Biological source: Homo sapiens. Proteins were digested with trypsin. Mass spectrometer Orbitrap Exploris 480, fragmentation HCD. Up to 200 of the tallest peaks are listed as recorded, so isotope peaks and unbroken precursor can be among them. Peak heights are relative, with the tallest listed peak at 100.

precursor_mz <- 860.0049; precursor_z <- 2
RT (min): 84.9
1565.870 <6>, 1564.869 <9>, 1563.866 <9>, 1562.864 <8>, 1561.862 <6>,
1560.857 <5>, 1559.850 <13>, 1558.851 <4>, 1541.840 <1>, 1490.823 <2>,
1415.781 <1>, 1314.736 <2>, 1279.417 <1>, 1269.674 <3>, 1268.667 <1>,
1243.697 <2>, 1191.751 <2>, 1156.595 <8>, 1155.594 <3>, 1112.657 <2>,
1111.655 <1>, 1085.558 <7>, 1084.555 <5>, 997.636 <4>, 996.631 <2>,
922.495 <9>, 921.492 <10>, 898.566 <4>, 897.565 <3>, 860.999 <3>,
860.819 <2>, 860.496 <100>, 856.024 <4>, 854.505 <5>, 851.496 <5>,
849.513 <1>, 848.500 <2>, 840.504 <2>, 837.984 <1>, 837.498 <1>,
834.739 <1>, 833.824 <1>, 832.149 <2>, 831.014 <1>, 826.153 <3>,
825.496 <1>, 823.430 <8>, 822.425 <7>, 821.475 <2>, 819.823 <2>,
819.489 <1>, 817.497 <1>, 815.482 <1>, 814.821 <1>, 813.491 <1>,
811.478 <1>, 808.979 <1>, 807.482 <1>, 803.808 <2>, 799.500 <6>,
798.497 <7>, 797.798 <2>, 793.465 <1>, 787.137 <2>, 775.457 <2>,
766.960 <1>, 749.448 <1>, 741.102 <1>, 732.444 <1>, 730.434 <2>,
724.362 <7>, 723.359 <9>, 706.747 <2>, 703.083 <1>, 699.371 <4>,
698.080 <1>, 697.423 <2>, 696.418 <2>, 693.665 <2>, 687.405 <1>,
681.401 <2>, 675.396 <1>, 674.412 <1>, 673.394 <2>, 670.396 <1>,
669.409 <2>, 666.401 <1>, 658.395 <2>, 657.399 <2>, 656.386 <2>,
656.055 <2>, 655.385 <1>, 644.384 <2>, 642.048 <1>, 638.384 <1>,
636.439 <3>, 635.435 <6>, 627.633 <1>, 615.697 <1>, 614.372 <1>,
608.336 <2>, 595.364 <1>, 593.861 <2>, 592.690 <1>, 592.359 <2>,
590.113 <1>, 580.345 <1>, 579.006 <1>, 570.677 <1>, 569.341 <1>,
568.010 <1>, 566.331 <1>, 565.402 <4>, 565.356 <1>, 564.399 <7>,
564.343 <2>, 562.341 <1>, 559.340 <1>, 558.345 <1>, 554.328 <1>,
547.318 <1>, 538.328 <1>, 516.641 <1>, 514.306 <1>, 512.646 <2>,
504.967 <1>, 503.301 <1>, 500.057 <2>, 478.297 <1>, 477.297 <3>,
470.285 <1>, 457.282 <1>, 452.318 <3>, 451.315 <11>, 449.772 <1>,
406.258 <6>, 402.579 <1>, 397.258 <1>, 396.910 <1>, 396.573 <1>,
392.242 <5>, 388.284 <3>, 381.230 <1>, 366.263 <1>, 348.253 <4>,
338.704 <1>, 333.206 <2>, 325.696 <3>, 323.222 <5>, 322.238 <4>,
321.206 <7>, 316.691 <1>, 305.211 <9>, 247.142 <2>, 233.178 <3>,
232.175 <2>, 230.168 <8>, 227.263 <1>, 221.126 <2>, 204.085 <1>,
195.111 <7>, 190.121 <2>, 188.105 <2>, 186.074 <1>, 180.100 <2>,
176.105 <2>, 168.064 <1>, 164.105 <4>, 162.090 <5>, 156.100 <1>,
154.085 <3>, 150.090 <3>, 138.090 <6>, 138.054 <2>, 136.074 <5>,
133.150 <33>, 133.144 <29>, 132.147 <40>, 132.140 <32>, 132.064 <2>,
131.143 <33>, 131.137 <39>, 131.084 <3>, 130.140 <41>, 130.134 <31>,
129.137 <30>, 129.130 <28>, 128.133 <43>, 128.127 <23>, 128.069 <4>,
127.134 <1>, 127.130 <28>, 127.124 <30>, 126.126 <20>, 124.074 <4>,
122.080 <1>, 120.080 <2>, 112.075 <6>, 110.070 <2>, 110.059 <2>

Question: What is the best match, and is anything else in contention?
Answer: (tmtpro)-TAMDVVYALK(tmtpro)
Posterior probability: 99%

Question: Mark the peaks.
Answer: y1+ 451.315 | y2+ 564.399 | y3+ 635.435 | y4+ 798.497 | y5+ 897.565 | y6+ 996.631 | y7+ 1111.655 | b1+ 406.258 | b2+ 477.297 | b3+ 608.336 | b4+ 723.359 | b5+ 822.425 | b6+ 921.492 | b7+ 1084.555 | b8+ 1155.594 | b9+ 1268.667 | a3+ 580.345 | imm Y 136.074 | whole tag 305.211 | reporter 126.126 | reporter 127.124 | reporter 127.130 | reporter 127.134 | reporter 128.127 | reporter 128.133 | reporter 129.130 | reporter 129.137 | reporter 130.134 | reporter 130.140 | reporter 131.137 | reporter 131.143 | reporter 132.140 | reporter 132.147 | reporter 133.144 | reporter 133.150 | y1+ 13C 452.318 | b2+ 13C 478.297 | y2+ 13C 565.402 | y3+ 13C 636.439 | b4+ 13C 724.362 | y4+ 13C 799.500 | b6+ 13C 922.495

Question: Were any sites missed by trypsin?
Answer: No missed sites.

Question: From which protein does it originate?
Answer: Histone H4 (H4C1, P62805), residues 83 to 92.

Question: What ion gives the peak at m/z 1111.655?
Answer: That's y7+ at m/z 1111.655, in other words the last 7 residues (DVVYALK), charge 1+.

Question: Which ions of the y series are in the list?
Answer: y1, y2, y3, y4, y5, y6 and y7.